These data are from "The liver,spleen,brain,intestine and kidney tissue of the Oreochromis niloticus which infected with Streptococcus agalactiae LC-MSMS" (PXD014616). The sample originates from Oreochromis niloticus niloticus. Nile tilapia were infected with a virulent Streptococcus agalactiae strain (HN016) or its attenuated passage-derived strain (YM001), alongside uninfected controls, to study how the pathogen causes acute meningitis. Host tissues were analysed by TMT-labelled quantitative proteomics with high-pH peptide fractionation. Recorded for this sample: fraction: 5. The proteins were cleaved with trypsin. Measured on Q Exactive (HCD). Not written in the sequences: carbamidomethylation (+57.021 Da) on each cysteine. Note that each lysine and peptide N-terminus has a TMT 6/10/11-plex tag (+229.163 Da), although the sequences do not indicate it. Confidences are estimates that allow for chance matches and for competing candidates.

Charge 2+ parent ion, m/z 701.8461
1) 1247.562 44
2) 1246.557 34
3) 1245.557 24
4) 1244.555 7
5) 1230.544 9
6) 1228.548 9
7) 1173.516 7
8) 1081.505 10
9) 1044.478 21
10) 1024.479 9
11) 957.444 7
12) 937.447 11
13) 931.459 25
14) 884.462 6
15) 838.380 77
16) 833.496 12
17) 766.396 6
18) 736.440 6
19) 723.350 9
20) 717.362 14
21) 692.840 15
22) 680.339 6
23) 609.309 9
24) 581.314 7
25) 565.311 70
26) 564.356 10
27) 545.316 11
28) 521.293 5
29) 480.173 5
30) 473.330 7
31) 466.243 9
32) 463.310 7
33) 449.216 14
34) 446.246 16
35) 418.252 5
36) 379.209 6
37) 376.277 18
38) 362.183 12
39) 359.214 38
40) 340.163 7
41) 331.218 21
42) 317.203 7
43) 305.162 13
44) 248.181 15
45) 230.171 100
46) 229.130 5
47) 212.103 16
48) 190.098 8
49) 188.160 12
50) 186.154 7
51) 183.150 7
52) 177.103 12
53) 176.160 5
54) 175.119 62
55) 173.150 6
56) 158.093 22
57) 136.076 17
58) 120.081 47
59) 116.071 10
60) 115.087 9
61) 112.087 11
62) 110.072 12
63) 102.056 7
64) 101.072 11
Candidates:
1. ESYNDVSGFR	99%
Mods: only the fixed ones; Molecular formula: C58[13C]4H92N15[15N]O21; Monoisotopic mass: 1401.6727 Da; Mass error: +3.5 ppm; Explained intensity: 61%; Bonds covered: 9 of 9; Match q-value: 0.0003; Neutral mass: 1401.678 Da; Order taken from the database: none
Assignments: 230.171 [intact tag]; 838.380 [b5]; 565.311 [y5]; 175.119 [y1]; 120.081 [imm. F]; 359.214 [b1]; 158.093 [y1-NH3]; 1044.478 [y9]; 331.218 [a1]; 136.076 [imm. Y]; 446.246 [b2]; 692.840 [parent-H2O(2+)]; 449.216 [y4-NH3]; 305.162 [y2-NH3]; 362.183 [y3-NH3]; 937.447 [b6]; 112.087 [imm. R-NH3]; 1081.505 [b8]; 723.350 [b4]; 609.309 [b3]; 466.243 [y4]; 1024.479 [b7]; 581.314 [a3]; 102.056 [imm. E]; 957.444 [y8]; 379.209 [y3]; 680.339 [y6]; 480.173 [internal-SYND]; 418.252 [a2]